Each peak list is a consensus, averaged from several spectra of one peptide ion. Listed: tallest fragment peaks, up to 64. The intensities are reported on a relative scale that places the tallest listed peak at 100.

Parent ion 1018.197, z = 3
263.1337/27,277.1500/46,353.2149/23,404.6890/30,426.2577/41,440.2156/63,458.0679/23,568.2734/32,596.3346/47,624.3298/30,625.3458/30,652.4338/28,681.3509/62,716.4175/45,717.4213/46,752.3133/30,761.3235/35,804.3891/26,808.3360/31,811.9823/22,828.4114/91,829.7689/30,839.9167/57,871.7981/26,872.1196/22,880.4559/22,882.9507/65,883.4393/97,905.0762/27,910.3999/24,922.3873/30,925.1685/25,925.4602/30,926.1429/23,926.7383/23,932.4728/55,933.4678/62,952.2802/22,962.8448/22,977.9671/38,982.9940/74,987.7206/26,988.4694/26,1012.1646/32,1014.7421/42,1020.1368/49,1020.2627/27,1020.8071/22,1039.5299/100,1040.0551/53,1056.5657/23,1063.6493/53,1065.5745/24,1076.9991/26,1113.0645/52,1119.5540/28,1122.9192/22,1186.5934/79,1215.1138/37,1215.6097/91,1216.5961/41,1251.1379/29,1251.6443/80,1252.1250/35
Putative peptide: YIYIAGFFLTVSPDSIQLVAEHAAANNK
Confidence: probable
Formula: C142H214N34O41
Identified fragments: y17^2 (882.95); y18^2 (932.47); y19^2 (982.99); y20^2 (1039.53); y21^2 (1113.06); y22^2 (1186.59); y23^2 (1215.11); y26^3 (926.14); b2 (277.15); b3 (440.22); b5 (624.33); b6 (681.35); b7 (828.41); y11-H2O (1119.55); a5 (596.33); parent-H2O^3 (1012.16); y17^2 M+1 (883.44); y23^2 M+1 (1215.61)

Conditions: The sample was prepared from Zea mays. Fragmentation used: CID.